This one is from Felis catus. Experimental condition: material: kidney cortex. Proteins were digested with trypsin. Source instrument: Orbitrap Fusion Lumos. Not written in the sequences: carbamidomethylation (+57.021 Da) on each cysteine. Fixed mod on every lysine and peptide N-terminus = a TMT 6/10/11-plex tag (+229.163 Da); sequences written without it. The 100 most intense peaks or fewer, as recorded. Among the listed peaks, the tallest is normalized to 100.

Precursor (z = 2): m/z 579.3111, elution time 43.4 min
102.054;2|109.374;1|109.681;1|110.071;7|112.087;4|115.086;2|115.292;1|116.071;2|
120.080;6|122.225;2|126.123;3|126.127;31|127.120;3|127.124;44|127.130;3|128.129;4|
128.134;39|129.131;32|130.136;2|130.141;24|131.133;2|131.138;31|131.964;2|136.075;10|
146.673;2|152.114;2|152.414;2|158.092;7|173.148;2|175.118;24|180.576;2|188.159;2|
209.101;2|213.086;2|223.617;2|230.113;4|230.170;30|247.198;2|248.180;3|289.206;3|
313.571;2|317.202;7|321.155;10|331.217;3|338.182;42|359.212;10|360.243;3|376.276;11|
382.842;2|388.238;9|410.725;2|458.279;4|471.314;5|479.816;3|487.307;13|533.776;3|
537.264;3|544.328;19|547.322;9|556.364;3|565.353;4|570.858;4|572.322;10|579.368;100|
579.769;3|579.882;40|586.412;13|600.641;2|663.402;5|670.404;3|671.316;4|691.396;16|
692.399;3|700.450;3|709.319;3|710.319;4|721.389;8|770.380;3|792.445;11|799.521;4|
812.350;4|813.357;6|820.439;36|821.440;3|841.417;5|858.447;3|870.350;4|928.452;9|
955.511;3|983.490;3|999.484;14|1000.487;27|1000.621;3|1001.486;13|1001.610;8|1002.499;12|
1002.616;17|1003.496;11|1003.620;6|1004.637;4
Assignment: SAVGFEYR [0.99]
Modified residues: only the fixed ones | Formula: C50[13C]4H81N12[15N]O15 | Error: -0.3 ppm | Order taken from the database: none
Assigned peaks:
* 102.05 = Imm-E
* 112.09 = Imm-R-17
* 120.08 = Imm-F
* 126.12 = reporter ion
* 126.13 = reporter ion
* 127.12 = reporter ion
* 127.12 = reporter ion
* 127.13 = reporter ion
* 128.13 = reporter ion
* 128.13 = reporter ion
* 129.13 = reporter ion
* 130.14 = reporter ion
* 130.14 = reporter ion
* 131.13 = reporter ion
* 131.14 = reporter ion
* 136.08 = Imm-Y
* 158.09 = y(1)-17
* 175.12 = y(1)
* 230.17 = intact tag
* 289.21 = a(1)
* 317.20 = b(1)
* 321.16 = y(2)-17
* 338.18 = y(2)
* 360.24 = a(2)
* 388.24 = b(2)
* 487.31 = b(3)
* 544.33 = b(4)
* 663.40 = a(5)
* 671.32 = y(5)
* 691.40 = b(5)
* 692.40 = b(5)+i
* 770.38 = y(6)
* 792.45 = a(6)
* 820.44 = b(6)
* 821.44 = b(6)+i
* 841.42 = y(7)